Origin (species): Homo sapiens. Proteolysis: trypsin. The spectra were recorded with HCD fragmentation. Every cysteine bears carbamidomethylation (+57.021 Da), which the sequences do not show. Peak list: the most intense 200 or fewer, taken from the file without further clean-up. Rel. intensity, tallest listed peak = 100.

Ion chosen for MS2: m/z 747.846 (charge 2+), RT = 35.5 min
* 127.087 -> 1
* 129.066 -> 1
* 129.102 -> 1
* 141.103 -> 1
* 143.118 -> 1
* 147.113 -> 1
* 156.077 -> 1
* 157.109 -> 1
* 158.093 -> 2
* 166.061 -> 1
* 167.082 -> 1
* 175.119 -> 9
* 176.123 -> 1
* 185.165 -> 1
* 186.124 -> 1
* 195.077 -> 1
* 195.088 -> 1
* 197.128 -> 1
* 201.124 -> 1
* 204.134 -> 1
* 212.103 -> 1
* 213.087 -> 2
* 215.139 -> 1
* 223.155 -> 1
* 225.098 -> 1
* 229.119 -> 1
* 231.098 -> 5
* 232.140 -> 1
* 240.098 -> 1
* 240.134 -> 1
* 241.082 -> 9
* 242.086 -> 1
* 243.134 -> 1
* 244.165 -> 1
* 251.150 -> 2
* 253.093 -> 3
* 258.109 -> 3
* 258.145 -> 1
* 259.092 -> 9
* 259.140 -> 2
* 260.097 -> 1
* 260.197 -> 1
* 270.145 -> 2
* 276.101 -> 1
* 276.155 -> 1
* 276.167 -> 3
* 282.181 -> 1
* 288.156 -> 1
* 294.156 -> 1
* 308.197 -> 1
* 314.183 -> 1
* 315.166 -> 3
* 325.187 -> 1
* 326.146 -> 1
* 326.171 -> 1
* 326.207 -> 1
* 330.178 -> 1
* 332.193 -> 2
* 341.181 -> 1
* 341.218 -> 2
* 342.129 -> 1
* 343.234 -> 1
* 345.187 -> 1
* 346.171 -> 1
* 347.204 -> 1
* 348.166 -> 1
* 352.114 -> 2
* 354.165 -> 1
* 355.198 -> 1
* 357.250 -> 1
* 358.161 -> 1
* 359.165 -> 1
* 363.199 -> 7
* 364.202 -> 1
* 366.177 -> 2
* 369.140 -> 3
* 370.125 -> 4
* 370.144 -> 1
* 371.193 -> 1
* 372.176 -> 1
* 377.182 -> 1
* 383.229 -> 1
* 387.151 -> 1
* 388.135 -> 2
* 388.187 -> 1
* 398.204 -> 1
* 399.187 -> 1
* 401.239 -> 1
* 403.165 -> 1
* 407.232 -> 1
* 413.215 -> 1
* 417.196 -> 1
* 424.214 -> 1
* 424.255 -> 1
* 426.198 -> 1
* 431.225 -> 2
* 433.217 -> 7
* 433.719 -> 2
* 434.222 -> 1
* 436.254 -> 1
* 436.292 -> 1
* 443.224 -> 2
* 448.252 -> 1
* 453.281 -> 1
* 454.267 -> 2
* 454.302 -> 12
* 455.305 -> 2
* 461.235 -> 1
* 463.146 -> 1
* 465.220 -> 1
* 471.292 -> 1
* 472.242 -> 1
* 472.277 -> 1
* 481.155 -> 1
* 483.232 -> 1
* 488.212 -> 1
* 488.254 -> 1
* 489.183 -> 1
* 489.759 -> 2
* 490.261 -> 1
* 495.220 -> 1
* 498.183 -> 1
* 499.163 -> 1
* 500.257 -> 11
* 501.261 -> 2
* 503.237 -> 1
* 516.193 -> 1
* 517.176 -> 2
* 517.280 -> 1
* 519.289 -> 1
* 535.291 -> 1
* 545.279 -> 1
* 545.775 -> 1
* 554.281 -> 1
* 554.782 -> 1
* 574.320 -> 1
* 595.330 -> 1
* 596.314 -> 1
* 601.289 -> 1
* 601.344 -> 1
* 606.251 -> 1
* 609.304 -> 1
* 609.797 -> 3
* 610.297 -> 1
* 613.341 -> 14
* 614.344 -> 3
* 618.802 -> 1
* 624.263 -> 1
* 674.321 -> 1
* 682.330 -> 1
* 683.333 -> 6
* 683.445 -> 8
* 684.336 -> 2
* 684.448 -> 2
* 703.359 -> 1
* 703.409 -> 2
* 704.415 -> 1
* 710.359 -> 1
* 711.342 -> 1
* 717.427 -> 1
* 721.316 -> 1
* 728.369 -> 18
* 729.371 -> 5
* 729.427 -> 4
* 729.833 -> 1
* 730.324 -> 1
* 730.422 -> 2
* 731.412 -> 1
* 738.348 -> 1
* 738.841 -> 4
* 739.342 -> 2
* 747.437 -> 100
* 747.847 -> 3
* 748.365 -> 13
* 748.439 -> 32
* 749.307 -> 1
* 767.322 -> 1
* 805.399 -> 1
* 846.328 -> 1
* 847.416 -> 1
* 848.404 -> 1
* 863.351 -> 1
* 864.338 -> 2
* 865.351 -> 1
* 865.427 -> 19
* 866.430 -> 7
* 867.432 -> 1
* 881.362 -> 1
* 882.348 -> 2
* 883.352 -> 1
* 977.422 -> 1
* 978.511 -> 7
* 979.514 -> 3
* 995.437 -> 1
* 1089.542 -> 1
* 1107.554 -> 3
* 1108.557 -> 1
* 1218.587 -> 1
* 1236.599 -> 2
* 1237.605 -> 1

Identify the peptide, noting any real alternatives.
{"EEQ(+0.98)ELHDIHSTR": "99%"}

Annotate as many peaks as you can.
157.109	y1-H2O
158.093	y1-NH3
175.119	y1
176.123	y1 iso1
201.124	int. DI-CO
215.139	int. EL-CO
223.155	int. LH-CO
225.098	int. HS
229.119	int. DI
231.098	a2
241.082	b2-H2O
242.086	b2-H2O iso1
243.134	int. EL
251.150	int. LH
253.093	int. HD
259.092	b2
259.140	y2-NH3
260.097	b2 iso1
276.167	y2
326.146	int. HST
345.187	y3-H2O
346.171	y3-NH3
354.165	int. Q(+0.98)EL-H2O
363.199	y3
364.202	y3 iso1
366.177	int. LHD
370.125	b3-H2O
372.176	int. Q(+0.98)EL
388.135	b3
424.214	y7-H2O^2
433.217	y7^2
433.719	y7^2 iso1
434.222	y7^2 iso2
483.232	y4-NH3
489.183	a4
489.759	y8^2
490.261	y8^2 iso1
495.220	int. ELHD
499.163	b4-H2O
500.257	y4
501.261	y4 iso1
503.237	int. HDIH
517.176	b4
545.279	y9-H2O^2
554.281	y9^2
554.782	y9^2 iso1
595.330	y5-H2O
596.314	y5-NH3
609.797	y10-H2O^2
610.297	y10-H2O^2 iso1
613.341	y5
614.344	y5 iso1
618.802	y10^2
674.321	y11-H2O^2
710.359	y6-H2O
711.342	y6-NH3
728.369	y6
729.371	y6 iso1
738.841	parent-H2O^2
739.342	parent-H2O^2 iso1
747.847	parent^2
767.322	b6
847.416	y7-H2O
848.404	y7-NH3
864.338	b7-H2O
865.427	y7
866.430	y7 iso1
867.432	y7 iso2
882.348	b7
883.352	b7 iso1
977.422	b8-H2O
978.511	y8
979.514	y8 iso1
995.437	b8
1089.542	y9-H2O
1107.554	y9
1108.557	y9 iso1
1218.587	y10-H2O
1236.599	y10
1237.605	y10 iso1

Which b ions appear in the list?
b2, b3, b4, b6, b7 and b8.